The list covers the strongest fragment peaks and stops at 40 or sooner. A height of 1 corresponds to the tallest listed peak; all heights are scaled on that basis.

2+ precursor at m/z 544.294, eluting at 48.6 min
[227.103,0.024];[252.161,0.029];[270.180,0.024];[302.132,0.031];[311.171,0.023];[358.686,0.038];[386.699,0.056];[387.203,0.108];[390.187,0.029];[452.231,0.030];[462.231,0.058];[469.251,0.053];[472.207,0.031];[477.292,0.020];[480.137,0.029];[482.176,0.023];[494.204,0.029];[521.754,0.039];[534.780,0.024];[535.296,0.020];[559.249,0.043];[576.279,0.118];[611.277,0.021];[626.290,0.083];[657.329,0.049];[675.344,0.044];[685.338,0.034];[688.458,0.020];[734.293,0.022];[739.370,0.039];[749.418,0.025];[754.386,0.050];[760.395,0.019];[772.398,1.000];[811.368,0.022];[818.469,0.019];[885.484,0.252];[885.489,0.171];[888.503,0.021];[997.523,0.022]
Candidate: TTIPVNWEK (secure, 99%)
PTMs: none
Intensity explained: 64%
Cleavages seen: 5 of 8
Protein match: Polysaccharide export protein (Fjoh_0353, A5FN31)
Protein positions: 690-698
Organism: Flavobacterium johnsoniae
Observed mass: 1086.573 Da
Termini: one end was not made by the enzyme
Fragment matches: 311.171: internal PVN | 386.699: y6²⁺ | 462.231: y3 | 535.296: prec-H2O²⁺ | 559.249: y4-NH3 | 576.279: y4 | 626.290: internal PVNWE | 657.329: y5-H2O | 675.344: y5 | 754.386: y6-H2O | 772.398: y6 | 885.484: y7

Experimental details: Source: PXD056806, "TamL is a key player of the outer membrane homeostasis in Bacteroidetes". The sample was taken from Flavobacterium johnsoniae. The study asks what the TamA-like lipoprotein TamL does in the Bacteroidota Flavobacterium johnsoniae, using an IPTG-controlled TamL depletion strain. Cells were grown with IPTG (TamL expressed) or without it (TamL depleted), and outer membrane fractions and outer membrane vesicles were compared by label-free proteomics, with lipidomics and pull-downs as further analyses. Sample details: medium: CYE medium. Digestion: trypsin. MS instrument: timsTOF Pro.